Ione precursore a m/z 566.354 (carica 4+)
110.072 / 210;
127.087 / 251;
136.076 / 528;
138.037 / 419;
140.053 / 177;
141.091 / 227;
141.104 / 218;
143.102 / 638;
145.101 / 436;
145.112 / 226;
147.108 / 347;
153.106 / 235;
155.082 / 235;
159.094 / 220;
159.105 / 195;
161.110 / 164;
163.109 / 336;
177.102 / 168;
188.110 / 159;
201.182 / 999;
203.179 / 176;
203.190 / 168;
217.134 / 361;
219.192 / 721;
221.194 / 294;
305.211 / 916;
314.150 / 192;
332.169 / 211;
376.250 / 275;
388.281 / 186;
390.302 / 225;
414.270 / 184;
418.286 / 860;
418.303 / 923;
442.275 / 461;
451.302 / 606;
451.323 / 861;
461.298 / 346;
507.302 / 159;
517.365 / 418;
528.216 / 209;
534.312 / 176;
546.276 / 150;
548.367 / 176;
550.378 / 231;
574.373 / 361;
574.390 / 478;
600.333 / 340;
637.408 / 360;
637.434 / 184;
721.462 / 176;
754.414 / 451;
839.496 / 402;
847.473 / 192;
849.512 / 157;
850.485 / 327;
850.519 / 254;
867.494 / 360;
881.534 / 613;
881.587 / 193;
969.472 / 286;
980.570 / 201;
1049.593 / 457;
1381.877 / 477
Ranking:
  [iTRAQ8plex]-IVGFEVK[iTRAQ8plex]PFSVK[iTRAQ8plex], near certain
Modifications: an iTRAQ 8-plex tag on the N-terminus, an iTRAQ 8-plex tag on K7 and an iTRAQ 8-plex tag on K12 | Elemental formula: C87[13C]21H176N23[15N]3O25 | Explained intensity: 27% | Cleavages seen: 9 of 11 | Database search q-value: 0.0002 | Order not shown by the fragments: V6-K7, P8-F9
Fragment assignments: tag ion at 305.211, a1 at 390.302, b1 at 418.303, y1 at 451.323, b2 at 517.365, y2 at 550.378, b3 at 574.390, y3 at 637.408, b4 at 721.462, b5 at 850.485, y5 at 881.534, b7 at 1381.877

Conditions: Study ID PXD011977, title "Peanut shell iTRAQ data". Taxonomy: Arachis hypogaea. Experimental condition: run type: fraction series; material: shell; extract: high-pH reversed-phase peptide fraction; itraq channels: mixed treatment conditions. Protein cleavage by trypsin. Instrument used: TripleTOF 5600.